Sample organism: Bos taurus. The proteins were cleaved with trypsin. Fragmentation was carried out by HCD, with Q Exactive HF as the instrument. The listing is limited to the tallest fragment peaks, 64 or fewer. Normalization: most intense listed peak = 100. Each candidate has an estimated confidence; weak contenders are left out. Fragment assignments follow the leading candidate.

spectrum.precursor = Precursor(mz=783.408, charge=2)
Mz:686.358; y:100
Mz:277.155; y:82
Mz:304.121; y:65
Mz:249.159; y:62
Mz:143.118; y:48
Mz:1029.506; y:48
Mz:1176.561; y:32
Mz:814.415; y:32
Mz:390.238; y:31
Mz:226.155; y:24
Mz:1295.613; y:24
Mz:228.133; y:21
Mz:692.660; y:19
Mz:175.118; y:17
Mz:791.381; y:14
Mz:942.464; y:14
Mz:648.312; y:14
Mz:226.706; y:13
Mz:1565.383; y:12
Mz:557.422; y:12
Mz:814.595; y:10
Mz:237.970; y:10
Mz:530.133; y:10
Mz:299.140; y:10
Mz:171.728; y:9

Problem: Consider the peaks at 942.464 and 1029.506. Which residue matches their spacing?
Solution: The observed gap, 87.042, agrees with the residue mass of serine (S), 87.032.

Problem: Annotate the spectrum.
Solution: y1 = 175.12, a2 = 249.16, b2 = 277.16, b3 = 390.24, y6 = 686.36, y7 = 814.42, y8 = 942.46, y9 = 1029.51, y10 = 1176.56

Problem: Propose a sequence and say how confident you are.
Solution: YLLFSQQPSQAQR (prob. 99%)

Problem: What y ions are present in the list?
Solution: y1, y6, y7, y8, y9 and y10.